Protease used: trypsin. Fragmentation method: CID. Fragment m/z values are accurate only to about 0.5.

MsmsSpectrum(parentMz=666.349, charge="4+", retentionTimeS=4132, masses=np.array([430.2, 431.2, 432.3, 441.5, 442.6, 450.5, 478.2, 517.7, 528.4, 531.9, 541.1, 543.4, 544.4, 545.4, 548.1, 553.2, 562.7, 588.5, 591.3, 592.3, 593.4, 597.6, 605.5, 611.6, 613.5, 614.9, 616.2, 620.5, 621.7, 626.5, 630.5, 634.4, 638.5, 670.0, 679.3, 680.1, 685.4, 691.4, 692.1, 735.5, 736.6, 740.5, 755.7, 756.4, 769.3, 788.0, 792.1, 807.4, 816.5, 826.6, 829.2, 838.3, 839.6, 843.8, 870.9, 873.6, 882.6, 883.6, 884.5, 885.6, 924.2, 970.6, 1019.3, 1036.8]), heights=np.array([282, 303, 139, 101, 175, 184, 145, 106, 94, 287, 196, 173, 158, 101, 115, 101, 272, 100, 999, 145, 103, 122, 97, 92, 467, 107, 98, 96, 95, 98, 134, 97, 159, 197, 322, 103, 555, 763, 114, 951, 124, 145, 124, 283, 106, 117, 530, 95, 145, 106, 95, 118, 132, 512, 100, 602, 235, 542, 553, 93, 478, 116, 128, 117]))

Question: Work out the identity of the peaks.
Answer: 740.5 y6; 839.6 y7; 970.6 y8; 679.3 y11^2; 735.5 y12^2; 792.1 y13^2; 873.6 y14^2; 924.2 y15^2; 1036.8 y17^2; 691.4 y17^3; 478.2 b4; 591.3 b5; 816.5 b7; 597.6 b10^2; 592.3 b5 13C

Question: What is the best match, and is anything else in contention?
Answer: RGTYLPQTYIIQEEMVVTEHVR
Confidence: almost certain, 99%
Other candidates: none

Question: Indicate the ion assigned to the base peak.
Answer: The peak at m/z 591.3 is b5: the first 5 residues (RGTYL), charge 1+.

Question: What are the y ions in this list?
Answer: y6, y7, y8, y11, y12, y13, y14, y15 and y17.